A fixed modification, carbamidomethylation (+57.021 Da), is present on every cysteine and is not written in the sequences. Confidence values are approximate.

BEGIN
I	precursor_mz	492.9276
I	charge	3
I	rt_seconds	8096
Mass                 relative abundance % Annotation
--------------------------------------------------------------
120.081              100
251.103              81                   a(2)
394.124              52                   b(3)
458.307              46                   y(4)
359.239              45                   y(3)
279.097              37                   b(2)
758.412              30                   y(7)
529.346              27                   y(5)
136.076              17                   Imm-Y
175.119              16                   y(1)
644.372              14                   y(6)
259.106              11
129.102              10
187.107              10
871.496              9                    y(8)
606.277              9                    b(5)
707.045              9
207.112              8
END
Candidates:
- DYDVLLNDAVALR	99%
Theoretical neutral mass: 1475.7620 Da; Measured neutral mass: 1475.761 Da; Order not shown by the fragments: D1-Y2, V4-L5, A11-L12

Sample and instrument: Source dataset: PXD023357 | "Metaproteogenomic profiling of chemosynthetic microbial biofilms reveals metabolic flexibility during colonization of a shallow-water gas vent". Conditions of this sample: organism: microbial mat metagenome (Epsilon- and Gammaproteobacteria); material: filamentous microbial biofilm; setting: shallow-water marine gas vent, about 3 m depth; extract: total protein, Laemmli buffer and urea, in-gel trypsin digest; method: label-free nanoLC-MS/MS, C18, Q Exactive HF, data-dependent acquisition. Protein digestion was performed with trypsin.